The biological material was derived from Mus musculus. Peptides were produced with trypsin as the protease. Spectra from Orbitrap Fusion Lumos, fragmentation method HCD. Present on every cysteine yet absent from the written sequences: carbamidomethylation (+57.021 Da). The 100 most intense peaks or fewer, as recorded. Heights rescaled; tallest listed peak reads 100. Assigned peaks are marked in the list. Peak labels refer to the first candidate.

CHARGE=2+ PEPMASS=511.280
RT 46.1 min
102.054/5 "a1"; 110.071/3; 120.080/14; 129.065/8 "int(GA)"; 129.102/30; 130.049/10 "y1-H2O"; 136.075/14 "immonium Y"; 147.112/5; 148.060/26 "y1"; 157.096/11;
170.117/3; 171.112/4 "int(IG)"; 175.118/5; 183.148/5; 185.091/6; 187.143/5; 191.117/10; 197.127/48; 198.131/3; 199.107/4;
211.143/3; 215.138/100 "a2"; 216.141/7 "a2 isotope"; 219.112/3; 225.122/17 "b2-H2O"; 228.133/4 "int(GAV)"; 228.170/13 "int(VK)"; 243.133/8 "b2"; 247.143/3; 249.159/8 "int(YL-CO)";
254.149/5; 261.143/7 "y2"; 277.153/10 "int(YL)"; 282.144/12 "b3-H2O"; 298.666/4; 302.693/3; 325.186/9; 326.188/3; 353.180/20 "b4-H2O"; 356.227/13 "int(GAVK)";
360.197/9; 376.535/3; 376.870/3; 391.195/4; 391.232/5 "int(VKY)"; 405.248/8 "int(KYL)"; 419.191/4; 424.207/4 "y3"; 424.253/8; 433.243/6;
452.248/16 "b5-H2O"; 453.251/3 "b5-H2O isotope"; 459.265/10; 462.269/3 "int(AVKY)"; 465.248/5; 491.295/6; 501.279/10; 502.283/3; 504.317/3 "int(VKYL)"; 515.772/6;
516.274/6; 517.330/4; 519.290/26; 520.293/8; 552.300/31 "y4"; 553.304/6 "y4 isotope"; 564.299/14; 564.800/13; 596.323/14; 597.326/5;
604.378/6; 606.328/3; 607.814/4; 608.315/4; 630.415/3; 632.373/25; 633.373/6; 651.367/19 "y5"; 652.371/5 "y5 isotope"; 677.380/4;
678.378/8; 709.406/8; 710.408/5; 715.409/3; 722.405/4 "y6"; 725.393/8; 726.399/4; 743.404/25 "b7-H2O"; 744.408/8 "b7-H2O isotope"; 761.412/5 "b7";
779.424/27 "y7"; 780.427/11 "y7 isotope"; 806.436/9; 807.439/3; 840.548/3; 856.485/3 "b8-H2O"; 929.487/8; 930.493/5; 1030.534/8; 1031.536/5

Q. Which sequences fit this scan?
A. EIGAVKYLE
Estimated probability: 99%

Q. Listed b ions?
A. b2 and b7.